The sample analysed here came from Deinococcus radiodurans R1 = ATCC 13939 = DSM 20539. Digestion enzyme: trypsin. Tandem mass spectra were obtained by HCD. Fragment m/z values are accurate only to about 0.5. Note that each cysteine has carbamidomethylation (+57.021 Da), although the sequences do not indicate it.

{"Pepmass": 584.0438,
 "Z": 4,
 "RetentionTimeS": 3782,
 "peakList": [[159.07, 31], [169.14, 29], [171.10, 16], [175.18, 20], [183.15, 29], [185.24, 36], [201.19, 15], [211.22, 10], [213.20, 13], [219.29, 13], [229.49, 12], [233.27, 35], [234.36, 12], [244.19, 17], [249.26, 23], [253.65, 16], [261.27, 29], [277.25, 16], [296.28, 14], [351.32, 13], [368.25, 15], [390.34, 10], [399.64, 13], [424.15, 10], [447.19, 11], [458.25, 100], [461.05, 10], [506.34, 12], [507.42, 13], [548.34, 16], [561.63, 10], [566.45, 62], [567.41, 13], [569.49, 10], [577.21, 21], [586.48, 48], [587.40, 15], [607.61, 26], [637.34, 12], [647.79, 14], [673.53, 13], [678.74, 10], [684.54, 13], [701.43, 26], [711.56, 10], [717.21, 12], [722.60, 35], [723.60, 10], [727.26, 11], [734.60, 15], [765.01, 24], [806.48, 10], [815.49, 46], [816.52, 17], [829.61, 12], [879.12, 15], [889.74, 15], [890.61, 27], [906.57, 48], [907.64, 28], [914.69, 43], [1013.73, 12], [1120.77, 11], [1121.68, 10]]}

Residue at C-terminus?
R (arginine).

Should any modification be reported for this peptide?
No modification to report.

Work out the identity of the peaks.
159.07 is W immonium; 169.14 is b2; 175.18 is y1; 351.32 is y6 2+; 458.25 is y4; 507.42 is y9 2+; 586.48 is y5; 587.40 is y5 13C; 607.61 is y11 2+; 701.43 is y6; 722.60 is y19 3+; 765.01 is y13 2+; 815.49 is y7; 816.52 is y7 13C; 829.61 is y14 2+; 879.12 is y15 2+; 914.69 is y8; 1013.73 is y9

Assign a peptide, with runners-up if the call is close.
APLGTHVEWEAEVVNDKPGER, very strong, 99%

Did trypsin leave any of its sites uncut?
No missed sites.

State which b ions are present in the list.
b2.